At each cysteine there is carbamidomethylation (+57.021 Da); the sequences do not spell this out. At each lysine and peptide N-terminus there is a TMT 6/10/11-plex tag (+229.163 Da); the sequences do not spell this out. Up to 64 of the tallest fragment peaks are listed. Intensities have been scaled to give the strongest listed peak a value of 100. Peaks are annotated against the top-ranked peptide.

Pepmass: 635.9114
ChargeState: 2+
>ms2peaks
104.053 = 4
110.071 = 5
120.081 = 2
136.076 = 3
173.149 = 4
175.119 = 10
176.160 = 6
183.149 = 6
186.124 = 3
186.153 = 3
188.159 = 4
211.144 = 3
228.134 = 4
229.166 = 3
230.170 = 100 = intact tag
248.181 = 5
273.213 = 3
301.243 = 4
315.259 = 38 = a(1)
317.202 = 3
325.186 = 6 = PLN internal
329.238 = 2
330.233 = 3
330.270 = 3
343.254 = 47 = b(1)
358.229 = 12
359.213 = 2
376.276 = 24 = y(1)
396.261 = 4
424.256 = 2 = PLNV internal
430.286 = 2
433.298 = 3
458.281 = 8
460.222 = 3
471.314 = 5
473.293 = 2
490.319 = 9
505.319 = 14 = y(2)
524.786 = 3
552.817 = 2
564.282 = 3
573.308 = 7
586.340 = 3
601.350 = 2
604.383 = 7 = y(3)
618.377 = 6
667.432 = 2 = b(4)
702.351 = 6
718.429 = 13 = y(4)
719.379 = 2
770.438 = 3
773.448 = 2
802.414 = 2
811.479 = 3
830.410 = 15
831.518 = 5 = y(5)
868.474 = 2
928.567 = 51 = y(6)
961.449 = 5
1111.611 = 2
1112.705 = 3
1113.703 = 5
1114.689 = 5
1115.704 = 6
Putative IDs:
  IPLNVEK [very high, 99%]
PTMs: only the fixed ones; Chemical formula: C53[13C]8H105N11[15N]2O15; Mass error: +1.6 ppm; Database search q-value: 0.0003; Protein: Acetyl-CoA carboxylase 1 (Acaca, P11497); Position in protein: 909-915; Taxon: Rattus norvegicus; Measured neutral mass: 1269.808 Da; Order not fixed by the main ion series: none

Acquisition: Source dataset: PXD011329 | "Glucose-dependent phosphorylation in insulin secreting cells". The biological material was derived from Rattus norvegicus. Conditions of this sample: strain: INS-1E; material: cell lysate; medium: Krebs-Ringer bicarbonate HEPES buffer; multiplexed conditions: high glucose 16.7 mM and low glucose 2.5 mM at 5, 30 and 60 min. Digestion was done with trypsin. For these measurements the instrument was LTQ Orbitrap Elite.